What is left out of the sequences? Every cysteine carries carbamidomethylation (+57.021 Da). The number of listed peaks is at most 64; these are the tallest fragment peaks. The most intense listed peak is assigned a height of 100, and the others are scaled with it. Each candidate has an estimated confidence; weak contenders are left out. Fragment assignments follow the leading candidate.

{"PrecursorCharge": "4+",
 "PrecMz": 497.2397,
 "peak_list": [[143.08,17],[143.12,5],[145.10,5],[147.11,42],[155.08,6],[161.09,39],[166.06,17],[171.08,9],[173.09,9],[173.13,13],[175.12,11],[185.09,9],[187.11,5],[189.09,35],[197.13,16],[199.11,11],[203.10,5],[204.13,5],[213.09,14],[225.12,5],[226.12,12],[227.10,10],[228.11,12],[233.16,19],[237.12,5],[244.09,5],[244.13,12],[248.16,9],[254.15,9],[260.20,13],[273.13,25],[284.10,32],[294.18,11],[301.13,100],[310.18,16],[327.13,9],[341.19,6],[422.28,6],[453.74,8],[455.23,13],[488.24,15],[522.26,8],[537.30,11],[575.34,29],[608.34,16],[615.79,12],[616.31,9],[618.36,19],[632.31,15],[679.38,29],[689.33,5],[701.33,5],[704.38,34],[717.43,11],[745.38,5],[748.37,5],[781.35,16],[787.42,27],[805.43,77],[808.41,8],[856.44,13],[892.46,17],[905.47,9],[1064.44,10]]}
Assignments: y1+ +K = 147.11, y2+ +F = 294.18, y3+ +K = 422.28, y4+ +D = 537.30, y5+ +A = 608.34, y6+ +A = 679.38, y7+ +E = 808.41, y8+ +P = 905.47, y11++ +PDN = 616.31, b2+ +YH = 301.13, b9-NH3+ = 1064.44, a2+ = 273.13, internal NPD = 327.13, internal PDKN = 455.23
Rank 1: YHPDKNPDNPEAADKFK
ID confidence: 99%
Modified residues: none
Monoisotopic mass: 1984.9279 Da
Intensity explained: 29%
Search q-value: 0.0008
Protein: DnaJ homolog subfamily C member 5 (Dnajc5, P60904)
Protein positions: 42-58
Species: Mus musculus
Neutral mass: 1984.930 Da

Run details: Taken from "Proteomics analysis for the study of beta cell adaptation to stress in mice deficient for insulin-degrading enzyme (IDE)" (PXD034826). Sample organism: Mus musculus. Recorded for this sample: strain: NOD; material: pancreatic islets. The sample was digested using trypsin. Acquisition instrument: timsTOF. Peaks come from MaxQuant's processed lists, in which most multiply charged fragments are given as 1+.